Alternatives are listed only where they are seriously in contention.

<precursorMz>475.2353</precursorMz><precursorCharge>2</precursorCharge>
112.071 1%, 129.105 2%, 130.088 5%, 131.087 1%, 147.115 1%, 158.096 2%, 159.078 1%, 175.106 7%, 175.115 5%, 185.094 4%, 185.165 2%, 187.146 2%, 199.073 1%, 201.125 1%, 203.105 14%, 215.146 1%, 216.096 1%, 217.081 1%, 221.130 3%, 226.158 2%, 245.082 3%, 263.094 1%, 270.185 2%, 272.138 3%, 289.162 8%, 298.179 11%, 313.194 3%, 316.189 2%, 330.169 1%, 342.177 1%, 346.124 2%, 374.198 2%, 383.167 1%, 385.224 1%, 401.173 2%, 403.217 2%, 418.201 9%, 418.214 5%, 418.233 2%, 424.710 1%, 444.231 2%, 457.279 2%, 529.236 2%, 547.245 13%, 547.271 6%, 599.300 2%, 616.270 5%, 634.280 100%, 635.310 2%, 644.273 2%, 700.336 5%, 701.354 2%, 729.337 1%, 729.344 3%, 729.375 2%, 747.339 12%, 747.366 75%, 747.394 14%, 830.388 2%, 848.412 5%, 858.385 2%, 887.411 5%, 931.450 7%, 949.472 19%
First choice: TTISEEGGR (confidence 0.99)
Modifications: none
Calculated monoisotopic mass: 948.4512 Da
Error: +5.1 ppm
Observed mass: 948.456 Da
Order taken from the database: G7-R9
Fragment matches:
| m/z | ion |
|---|---|
| 289.162 | y3 |
| 418.201 | y4 |
| 547.245 | y5 |
| 634.280 | y6 |
| 747.366 | y7 |
| 848.412 | y8 |
| 424.710 | y8++ |
| 203.105 | b2 |
| 316.189 | b3 |
| 403.217 | b4 |
| 272.138 | y3-NH3 |
| 401.173 | y4-NH3 |
| 529.236 | y5-H2O |
| 616.270 | y6-H2O |
| 729.344 | y7-H2O |
| 830.388 | y8-H2O |
| 185.094 | b2-H2O |
| 298.179 | b3-H2O |
| 175.106 | a2 |
| 199.073 | int SE-H2O |
| 201.125 | int IS |
| 217.081 | int SE |
| 330.169 | int ISE |
| 346.124 | int SEE |

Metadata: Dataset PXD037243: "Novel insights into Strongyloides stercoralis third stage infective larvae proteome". Taxon: Strongyloides stercoralis. Sample conditions: material: infective third-stage larvae (iL3); time: 3 days agar plate culture; extract: RapiGest SF in TEAB lysate, tryptic digest. Proteolysis: trypsin. Spectra were acquired on TripleTOF 5600.